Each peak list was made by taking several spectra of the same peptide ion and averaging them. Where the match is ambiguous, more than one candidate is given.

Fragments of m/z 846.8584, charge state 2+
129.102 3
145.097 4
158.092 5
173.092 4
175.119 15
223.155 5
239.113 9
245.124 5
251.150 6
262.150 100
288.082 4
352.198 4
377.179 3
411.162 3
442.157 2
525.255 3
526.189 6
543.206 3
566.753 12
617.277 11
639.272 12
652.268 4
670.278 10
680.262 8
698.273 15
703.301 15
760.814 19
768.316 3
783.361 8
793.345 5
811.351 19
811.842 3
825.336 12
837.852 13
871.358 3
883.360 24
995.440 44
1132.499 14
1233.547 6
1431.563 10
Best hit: ATN[Deamidated]GDTHLGGEDFDSR - near certain
Modified residues: deamidation on N3
Chemical formula: C68H101N21O30
Intensity explained: 90%
Bond coverage: 12 of 15
Species: Escherichia coli
Order not shown by the fragments: A1-T2, G4-D5, D12-F13
Peak assignments: 145.097 [a(2)], 158.092 [y(1)-NH3], 173.092 [b(2)], 175.119 [y(1)], 223.155 [int(HL-CO)], 239.113 [int(TH)], 245.124 [y(2)-NH3], 251.150 [int(HL)], 262.150 [y(2)], 288.082 [int(N[Deamidated]GD)], 352.198 [int(THL)], 377.179 [y(3)], 411.162 [int(GDTH)], 442.157 [b(5)-H2O], 543.206 [b(6)-H2O], 566.753 [y(10)^2+], 617.277 [y(11)^2+], 639.272 [y(5)], 670.278 [a(7)], 680.262 [b(7)-H2O], 698.273 [b(7)], 703.301 [y(13)^2+], 760.814 [y(14)^2+], 768.316 [y(6)], 783.361 [a(8)], 793.345 [b(8)-H2O], 811.351 [b(8)], 825.336 [y(7)], 837.852 [precursor-H2O^2+], 995.440 [y(9)], 1132.499 [y(10)], 1233.547 [y(11)], 1431.563 [b(14)]

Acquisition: Organism of origin: Escherichia coli. Fragmented by HCD.